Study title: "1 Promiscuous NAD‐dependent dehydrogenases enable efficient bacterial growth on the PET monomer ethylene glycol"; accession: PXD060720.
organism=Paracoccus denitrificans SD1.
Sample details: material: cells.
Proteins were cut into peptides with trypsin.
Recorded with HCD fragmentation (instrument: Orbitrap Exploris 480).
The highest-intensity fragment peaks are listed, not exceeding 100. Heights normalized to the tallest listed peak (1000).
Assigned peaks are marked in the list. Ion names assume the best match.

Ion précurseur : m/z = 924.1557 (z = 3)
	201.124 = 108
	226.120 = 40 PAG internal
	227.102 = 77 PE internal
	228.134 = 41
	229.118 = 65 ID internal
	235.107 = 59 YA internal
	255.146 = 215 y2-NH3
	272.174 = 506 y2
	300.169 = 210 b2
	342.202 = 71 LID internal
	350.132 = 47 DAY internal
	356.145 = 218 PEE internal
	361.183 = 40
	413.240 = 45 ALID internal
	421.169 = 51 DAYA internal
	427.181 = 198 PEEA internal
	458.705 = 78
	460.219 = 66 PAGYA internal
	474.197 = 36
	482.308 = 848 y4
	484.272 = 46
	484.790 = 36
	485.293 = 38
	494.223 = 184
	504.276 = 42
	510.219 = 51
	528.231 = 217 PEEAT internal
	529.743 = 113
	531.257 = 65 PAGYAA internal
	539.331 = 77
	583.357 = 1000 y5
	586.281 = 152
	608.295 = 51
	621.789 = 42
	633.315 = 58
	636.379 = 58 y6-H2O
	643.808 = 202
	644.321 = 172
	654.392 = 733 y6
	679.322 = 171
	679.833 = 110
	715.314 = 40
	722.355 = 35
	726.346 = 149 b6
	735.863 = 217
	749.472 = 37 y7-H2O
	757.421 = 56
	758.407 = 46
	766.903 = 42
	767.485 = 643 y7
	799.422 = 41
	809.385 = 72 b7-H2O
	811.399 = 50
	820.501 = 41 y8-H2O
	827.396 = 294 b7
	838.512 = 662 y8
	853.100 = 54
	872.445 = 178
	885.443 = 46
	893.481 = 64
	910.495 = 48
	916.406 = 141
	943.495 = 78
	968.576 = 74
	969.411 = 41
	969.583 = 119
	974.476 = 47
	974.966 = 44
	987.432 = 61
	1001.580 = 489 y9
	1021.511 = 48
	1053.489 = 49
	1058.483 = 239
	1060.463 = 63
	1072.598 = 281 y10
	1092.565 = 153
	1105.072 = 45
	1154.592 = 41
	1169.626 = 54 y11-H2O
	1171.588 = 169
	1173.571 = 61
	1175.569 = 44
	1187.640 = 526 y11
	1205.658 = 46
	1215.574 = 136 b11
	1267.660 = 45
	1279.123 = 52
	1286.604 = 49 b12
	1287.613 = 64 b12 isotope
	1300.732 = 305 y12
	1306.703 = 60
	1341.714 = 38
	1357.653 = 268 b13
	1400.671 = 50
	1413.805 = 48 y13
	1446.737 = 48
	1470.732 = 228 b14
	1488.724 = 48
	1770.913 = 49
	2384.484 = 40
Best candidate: WLPEEATPAGYAALIDAYALATPLPR (0.99)
Elemental formula: C130H196N30O37; Theoretical neutral mass: 2769.4378 Da; Precursor mass error: +2.7 ppm; Backbone bonds with an ion: 16 of 25; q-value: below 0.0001; Protein's organism: Paracoccus denitrificans; Observed mass: 2769.445 Da; Order not shown by the fragments: W1-L2, P3-A6, P8-Y11, P23-L24, P25-R26
Looks chimeric with: SLDPETLAQFLETLDR/2 at m/z 924.48, with b2 201.124, y4 504.276, y9 1092.565, y10 1205.658, y11 1306.703